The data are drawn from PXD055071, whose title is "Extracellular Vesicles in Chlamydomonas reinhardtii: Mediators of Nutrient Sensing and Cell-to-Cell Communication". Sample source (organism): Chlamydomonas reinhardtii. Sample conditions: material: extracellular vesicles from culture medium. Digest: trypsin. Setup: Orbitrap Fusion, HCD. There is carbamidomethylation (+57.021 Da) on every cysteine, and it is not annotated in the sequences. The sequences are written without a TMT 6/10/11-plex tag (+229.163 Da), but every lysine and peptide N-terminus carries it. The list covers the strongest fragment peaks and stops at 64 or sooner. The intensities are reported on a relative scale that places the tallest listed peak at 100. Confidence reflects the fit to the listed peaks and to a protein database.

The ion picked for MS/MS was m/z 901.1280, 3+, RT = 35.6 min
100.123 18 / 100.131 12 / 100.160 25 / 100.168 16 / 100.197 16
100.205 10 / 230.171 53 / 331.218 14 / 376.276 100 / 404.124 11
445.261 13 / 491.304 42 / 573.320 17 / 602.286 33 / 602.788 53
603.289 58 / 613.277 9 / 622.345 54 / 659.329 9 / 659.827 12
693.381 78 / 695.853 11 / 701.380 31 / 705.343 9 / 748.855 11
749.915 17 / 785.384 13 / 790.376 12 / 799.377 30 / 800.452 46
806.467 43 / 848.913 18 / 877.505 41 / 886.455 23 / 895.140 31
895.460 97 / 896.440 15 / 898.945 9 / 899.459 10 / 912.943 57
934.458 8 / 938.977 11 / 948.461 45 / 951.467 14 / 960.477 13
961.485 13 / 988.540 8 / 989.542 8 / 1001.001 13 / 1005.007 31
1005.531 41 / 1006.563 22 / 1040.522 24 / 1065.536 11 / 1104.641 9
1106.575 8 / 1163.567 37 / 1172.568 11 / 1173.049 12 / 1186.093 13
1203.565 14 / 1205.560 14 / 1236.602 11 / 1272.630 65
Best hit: no reliable match